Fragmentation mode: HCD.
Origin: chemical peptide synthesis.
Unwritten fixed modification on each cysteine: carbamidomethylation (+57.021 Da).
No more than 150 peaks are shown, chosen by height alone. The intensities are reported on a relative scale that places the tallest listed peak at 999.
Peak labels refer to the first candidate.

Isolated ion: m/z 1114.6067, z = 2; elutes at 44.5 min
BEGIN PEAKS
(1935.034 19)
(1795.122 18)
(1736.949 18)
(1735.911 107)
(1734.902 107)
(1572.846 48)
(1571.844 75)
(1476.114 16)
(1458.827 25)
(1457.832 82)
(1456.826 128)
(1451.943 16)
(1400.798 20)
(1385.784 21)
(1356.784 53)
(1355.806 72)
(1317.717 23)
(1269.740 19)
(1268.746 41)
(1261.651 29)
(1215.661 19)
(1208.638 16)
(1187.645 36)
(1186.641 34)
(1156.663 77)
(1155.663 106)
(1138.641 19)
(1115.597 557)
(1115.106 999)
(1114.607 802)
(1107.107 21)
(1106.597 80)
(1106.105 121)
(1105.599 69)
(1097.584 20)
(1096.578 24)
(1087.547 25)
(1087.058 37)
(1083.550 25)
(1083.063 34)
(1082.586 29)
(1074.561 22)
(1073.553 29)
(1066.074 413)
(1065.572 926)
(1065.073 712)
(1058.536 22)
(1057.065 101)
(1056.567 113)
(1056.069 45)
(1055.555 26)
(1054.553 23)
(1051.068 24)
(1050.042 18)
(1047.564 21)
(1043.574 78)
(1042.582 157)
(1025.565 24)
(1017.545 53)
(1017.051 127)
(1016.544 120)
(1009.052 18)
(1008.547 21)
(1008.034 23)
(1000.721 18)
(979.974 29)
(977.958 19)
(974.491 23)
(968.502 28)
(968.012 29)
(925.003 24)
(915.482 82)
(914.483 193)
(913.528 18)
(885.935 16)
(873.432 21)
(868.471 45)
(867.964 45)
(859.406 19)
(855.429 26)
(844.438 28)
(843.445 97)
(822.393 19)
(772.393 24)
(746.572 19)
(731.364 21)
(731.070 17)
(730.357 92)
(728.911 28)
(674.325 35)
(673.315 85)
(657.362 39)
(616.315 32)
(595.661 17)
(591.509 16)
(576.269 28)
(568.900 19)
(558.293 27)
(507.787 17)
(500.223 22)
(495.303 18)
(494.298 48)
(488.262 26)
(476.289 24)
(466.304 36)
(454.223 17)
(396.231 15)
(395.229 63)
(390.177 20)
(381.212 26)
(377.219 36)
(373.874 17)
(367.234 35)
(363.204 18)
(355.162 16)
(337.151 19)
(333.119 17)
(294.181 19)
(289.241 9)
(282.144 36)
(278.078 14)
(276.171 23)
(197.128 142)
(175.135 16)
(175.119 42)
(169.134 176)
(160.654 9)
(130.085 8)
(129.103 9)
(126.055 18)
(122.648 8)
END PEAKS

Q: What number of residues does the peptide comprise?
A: 20 amino acid residues.

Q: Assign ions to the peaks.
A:
ion	m/z
y1 +R	175.119
y4 +GQQ	488.262
y5 +Q	616.315
y6 +N	730.357
y7 +L	843.445
y8 +A	914.483
y9 +K	1042.582
y10 +L	1155.663
y11 +L	1268.746
y13 +TS	1456.826
y13++	728.911
y14 +D	1571.844
y15 +Y	1734.902
y15++	867.964
y17 +SI	1935.034
y17++	968.012
y18++ +P	1016.544
y19++ +P	1065.073
b2 +VP	197.128
b3 +P	294.181
b4 +S	381.212
b5 +I	494.298
b6 +Y	657.362
b7 +D	772.393
b8 +T	873.432
b10 +SL	1073.553
b11 +L	1186.641
b13 +KA	1385.784
y9-NH3	1025.565
y10-NH3	1138.641
y18-NH3++	1008.034
y19-H2O++	1056.069
y19-NH3++	1056.567
b3-H2O	276.171
b4-H2O	363.204
b5-H2O	476.289
b8-H2O	855.429
b10-H2O	1055.555
a2	169.134
a5	466.304
prec-H2O++	1105.599
prec-NH3++	1106.105
prec++	1114.607
internal-PPS	282.144
internal-PPSI	395.229
internal-PPSIY	558.293
internal-PSIYD	576.269
internal-PPSI 13C	396.231
b5 13C	495.303
y6 13C	731.364
y15++ 13C	868.471
y8 13C	915.482
y18++ 13C	1017.051
y18++ 13C2	1017.545
y19-NH3++ 13C	1057.065
y19++ 13C	1065.572
y19++ 13C2	1066.074
b10 13C	1074.561
prec++ 13C	1115.106
y10 13C	1156.663
b11 13C	1187.645
y11 13C	1269.740
y13 13C	1457.832
y13 13C2	1458.827
y14 13C	1572.846
y15 13C	1735.911

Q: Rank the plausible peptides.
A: VPPSIYDTSLLKALNQGQQR
Certainty: 0.99
Not ruled out: none found

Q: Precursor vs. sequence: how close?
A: m/z (calc) = 1114.6053; error = +1.2 ppm.

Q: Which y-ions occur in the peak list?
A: y1, y4, y5, y6, y7, y8, y9, y10, y11, y13, y14, y15, y17, y18 and y19.

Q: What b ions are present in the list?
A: b2, b3, b4, b5, b6, b7, b8, b10, b11 and b13.

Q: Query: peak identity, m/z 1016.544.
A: m/z 1016.544 represents y18++, namely the last 18 residues (PSIYDTSLLKALNQGQQR), charge 2+.